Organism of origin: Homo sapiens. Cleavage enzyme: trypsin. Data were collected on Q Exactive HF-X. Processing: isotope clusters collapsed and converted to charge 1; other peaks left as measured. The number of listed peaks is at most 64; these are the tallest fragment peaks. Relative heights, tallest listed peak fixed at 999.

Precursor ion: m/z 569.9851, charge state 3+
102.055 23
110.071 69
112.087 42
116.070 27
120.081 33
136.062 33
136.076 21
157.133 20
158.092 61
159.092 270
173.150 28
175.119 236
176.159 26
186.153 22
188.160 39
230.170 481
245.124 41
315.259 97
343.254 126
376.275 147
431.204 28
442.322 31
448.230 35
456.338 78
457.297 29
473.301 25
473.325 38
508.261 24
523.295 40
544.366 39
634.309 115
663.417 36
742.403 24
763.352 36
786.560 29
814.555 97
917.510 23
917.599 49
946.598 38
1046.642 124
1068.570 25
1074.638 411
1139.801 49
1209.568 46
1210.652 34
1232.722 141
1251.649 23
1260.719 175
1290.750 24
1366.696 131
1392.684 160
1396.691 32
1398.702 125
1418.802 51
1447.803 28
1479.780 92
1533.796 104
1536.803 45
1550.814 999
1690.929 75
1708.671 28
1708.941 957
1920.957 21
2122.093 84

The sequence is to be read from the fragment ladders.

With a charge of 3+, the precursor at m/z 569.9851 amounts to 1706.933 Da as a neutral molecule.

For the y series, read from the C-terminus and start from water plus a proton (19.018):
y1 175.119: +156.101 = R
y3 448.230: +273.111 = a mass that would fit C(+57.02) + L/I, or S + W
y4 634.309: +186.079 = W
y5 763.352: +129.043 = E
y7 1251.649: +488.297 = a mass that would fit K(+229.16) + M
Last y -> MH+ (whole peptide): 456.29 = a mass that would fit A + R, or L/I + N, or Q + V, after taking off the terminal +229.16

b fragments, read from the N-terminus, starting with one proton (1.007):
b1 343.254: +342.247 = L/I with the terminal +229.16
b2 457.297: +114.043 = N
b3 814.555: +357.258 = K(+229.16)
b5 1074.638: +260.083 = a mass that would fit E + M
b6 1260.719: +186.081 = W
The last b ion falls 429.21 short of MH+ minus water, which corresponds to residues left unassigned

b 814.555 plus y 763.352 differs from the neutral mass plus two protons by 131.04 = M

Reading, N- to C-terminus: [TMT6plex]-LNK[TMT6plex]MEW<gap 273.111>R (unresolved stretches are given as masses). Read L as L or I.

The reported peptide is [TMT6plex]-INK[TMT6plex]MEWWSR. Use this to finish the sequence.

273.111 = WS (calculated 273.111)
Its calculated mass is 1706.933 Da, and the precursor gives 1706.933.

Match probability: 0.99
Identified fragments: imm E 102.055; imm R-NH3 112.087; y1-NH3 158.092; imm W 159.092; y1 175.119; intact tag 230.170; y2-NH3 245.124; a1 315.259; b1 343.254; y3-NH3 431.204; y3 448.230; b2 457.297; b4²⁺ 473.301; y4 634.309; y5 763.352; a3 786.560; b3 814.555; a5 1046.642; b5 1074.638; a6 1232.722; y7 1251.649; b6 1260.719